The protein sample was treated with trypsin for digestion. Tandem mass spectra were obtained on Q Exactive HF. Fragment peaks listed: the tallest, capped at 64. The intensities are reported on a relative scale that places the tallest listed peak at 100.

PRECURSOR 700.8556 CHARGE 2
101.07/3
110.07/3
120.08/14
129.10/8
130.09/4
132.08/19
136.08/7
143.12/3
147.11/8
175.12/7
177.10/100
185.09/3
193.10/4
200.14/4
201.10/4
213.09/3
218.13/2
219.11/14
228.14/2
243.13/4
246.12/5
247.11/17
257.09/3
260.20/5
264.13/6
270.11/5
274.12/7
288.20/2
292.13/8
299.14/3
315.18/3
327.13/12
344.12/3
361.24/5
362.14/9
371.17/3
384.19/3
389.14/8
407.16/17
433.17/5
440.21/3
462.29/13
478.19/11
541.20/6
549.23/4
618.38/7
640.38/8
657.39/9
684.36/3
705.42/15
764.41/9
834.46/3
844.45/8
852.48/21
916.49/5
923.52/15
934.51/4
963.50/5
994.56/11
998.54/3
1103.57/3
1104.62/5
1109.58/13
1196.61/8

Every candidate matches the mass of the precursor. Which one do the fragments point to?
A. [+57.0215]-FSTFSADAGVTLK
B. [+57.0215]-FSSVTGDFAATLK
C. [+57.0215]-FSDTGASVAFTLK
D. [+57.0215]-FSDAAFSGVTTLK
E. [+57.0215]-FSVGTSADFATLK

D, that is, [+57.0215]-FSDAAFSGVTTLK.

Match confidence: 85%
Fragment annotation: 147.11 (y1) | 260.20 (y2) | 361.24 (y3) | 462.29 (y4) | 618.38 (y6) | 705.42 (y7) | 852.48 (y8) | 923.52 (y9) | 994.56 (y10) | 1109.58 (y11) | 1196.61 (y12) | 292.13 (b2) | 407.16 (b3) | 478.19 (b4) | 549.23 (b5) | 129.10 (y1-H2O) | 130.09 (y1-NH3) | 274.12 (b2-H2O) | 389.14 (b3-H2O) | 177.10 (a1) | 264.13 (a2) | 219.11 (int AF) | 120.08 (imm(F))